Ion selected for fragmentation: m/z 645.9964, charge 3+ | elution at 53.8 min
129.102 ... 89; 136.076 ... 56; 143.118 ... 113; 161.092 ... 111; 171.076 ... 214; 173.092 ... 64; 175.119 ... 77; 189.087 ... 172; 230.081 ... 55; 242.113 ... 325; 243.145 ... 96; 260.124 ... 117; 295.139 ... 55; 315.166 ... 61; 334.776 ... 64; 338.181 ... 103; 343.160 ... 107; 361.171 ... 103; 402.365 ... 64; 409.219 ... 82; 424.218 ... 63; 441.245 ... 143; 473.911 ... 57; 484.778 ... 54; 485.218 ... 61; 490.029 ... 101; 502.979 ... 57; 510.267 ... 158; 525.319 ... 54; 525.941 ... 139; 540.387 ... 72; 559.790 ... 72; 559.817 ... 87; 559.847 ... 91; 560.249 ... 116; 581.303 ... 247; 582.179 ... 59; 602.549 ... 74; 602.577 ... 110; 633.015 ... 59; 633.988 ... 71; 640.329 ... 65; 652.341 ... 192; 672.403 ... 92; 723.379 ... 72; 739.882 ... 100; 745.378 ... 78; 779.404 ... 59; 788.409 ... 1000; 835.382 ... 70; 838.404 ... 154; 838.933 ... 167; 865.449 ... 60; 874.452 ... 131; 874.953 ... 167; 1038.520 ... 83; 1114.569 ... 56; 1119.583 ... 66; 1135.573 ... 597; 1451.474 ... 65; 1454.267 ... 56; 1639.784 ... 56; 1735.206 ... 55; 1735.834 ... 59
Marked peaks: 175.119: y1 +R, 338.181: y2 +Y, 409.219: y3 +A, 510.267: y4 +T, 581.303: y5 +A, 652.341: y6 +A, 723.379: y7 +A, 838.404: y8 +D, 1038.520: y10 +SL, 1135.573: y11 +P, 739.882: y14^2 +TNK, 788.409: y15^2 +P, 838.933: y16^2 +T, 874.452: y17^2 +A, 189.087: b2 +TS, 260.124: b3 +A, 361.171: b4 +T, 779.404: y15-H2O^2, 865.449: y17-H2O^2, 171.076: b2-H2O, 242.113: b3-H2O, 343.160: b4-H2O, 161.092: a2, 173.092: internal-AT, 243.145: internal-NK, 315.166: internal-AAAT, 441.245: internal-PTNK, 136.076: imm(Y), 874.953: y17^2 iso1
Sequences that fit:
1) TSATPTNKPSLDAAATAYR (0.99)
Mods: none; Molecular formula: C82H134N24O30; Theoretical neutral mass: 1934.9698 Da; Cleavages seen: 14 of 18; Protein: Subtilase-like serine protease (VLE, A9ZNH0); Residues: 366-384; Precursor neutral mass: 1934.967 Da; Residues whose order the peaks leave open: T1-S2, T6-K8, S10-L11

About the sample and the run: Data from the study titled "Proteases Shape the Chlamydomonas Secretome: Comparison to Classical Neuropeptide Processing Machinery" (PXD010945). Species of origin: Chlamydomonas reinhardtii. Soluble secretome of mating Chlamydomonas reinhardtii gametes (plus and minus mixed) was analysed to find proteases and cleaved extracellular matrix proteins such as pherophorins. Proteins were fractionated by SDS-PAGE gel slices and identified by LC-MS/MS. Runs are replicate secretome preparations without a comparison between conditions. Conditions of this sample: material: soluble secretome of mating gametes; extract: SDS-PAGE gel slice, tryptic digest. Enzyme used for proteolysis: trypsin. Data acquired on Orbitrap Fusion.